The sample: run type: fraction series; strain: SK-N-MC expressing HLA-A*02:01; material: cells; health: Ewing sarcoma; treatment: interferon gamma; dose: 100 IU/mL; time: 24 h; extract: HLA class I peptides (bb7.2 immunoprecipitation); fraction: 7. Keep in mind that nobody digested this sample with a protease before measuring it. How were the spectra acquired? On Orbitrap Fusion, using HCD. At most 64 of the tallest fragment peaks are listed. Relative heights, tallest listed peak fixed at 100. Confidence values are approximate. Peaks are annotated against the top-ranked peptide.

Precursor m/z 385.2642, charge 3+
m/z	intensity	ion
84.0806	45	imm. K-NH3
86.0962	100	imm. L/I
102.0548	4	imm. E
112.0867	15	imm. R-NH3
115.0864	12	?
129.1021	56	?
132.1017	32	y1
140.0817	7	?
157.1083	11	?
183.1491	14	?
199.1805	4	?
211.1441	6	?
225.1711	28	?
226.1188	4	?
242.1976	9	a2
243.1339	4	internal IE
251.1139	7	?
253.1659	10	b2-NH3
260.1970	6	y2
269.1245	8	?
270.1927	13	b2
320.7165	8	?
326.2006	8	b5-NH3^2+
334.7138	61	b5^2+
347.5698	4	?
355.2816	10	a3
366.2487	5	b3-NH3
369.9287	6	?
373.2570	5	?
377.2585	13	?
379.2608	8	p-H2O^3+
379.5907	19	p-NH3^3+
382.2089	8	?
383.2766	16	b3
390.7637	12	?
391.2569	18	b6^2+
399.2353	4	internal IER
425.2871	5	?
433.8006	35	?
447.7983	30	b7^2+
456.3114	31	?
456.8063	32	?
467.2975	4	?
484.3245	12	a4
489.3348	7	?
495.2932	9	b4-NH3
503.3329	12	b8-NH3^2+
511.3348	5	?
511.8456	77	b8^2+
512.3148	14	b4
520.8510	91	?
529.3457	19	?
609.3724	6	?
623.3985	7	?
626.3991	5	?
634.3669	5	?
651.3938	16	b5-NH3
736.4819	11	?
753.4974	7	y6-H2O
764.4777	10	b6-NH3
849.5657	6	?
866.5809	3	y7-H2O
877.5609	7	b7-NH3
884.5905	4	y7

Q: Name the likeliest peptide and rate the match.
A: RIIERLLKL (confidence 99%)

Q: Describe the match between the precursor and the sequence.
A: Theoretical m/z 385.2642; mass error +0.1 ppm.